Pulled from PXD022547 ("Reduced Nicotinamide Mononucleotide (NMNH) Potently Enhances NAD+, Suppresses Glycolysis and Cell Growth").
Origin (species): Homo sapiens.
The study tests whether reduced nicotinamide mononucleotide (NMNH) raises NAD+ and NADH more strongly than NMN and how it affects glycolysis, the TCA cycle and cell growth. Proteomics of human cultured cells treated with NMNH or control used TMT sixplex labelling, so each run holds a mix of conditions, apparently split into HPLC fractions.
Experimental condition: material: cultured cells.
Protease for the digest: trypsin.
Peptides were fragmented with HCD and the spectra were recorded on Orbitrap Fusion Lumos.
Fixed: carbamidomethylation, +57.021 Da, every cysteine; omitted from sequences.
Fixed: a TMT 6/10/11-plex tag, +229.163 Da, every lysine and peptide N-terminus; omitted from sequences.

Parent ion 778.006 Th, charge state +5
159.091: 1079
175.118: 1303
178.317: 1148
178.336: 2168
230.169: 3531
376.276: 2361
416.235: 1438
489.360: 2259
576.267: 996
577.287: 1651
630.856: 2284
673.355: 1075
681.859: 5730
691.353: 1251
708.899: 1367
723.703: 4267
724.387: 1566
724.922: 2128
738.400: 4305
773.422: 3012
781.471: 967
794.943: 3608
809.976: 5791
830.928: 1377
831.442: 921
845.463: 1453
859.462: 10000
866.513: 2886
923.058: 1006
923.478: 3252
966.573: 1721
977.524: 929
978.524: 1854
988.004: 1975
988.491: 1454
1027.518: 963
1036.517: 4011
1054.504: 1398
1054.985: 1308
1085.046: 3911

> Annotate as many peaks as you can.
859.462: b11++; 681.859: b8++; 738.400: b9++; 723.703: y16+++; 1036.517: y15++; 1085.046: y16++; 794.943: b10++; 230.169: whole tag; 923.478: y13++; 773.422: y10++; 630.856: y7++; 988.004: y14++; 416.235: b2; 830.928: y11++; 708.899: y9++; 175.118: y1; 691.353: y15+++; 159.091: immonium W; 576.267: b3; 1027.518: y15-H2O++

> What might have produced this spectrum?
{"ADCSNIDKILEPPEGQDEGVWKYEHLR": "almost certain"}

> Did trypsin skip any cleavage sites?
2, after K8 and K22.